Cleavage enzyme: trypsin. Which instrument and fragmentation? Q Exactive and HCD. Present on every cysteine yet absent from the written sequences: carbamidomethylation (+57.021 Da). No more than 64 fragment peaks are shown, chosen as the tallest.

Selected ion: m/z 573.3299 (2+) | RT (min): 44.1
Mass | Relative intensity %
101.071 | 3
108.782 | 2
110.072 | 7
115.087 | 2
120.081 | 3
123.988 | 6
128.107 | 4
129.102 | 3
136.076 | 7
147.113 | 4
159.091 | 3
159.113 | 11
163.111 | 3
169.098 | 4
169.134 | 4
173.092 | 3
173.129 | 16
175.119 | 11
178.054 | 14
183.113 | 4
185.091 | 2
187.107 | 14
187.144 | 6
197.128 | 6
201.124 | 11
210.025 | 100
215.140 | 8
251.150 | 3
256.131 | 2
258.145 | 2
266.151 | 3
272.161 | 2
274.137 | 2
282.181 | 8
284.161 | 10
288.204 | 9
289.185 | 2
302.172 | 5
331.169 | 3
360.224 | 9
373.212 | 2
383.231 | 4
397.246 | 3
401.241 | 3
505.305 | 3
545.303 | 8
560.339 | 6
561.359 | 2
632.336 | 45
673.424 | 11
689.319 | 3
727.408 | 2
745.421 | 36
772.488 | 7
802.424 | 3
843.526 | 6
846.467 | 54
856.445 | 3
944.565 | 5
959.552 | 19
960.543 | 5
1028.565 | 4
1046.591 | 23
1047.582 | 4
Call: VSLTLSQEIR
Match probability: 99%
Mods: none
Theoretical neutral mass: 1144.6452 Da
Intensity explained: 48%
Cleavages seen: 8 of 9
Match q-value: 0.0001
Observed mass: 1144.645 Da
Matched peaks:
- y1, 175.119
- y2, 288.204
- y4, 545.303
- y5, 632.336
- y6, 745.421
- y6^2+, 373.212
- y7, 846.467
- y8, 959.552
- y9, 1046.591
- b2, 187.107
- b4, 401.241
- y6-H2O, 727.408
- y9-H2O, 1028.565
- b2-H2O, 169.098
- b3-H2O, 282.181
- b4-H2O, 383.231
- a2, 159.113
- int LT-CO, 187.144
- int LT-H2O, 197.128
- int LT, 215.140
- imm(Q), 101.071
Another precursor seems to contribute: VTTAVLSIAAAK (2+), giving y1 147.113, b2 201.124, y3 289.185, b3 302.172, y4 360.224, y6 560.339, y7 673.424, y8 772.488, y9 843.526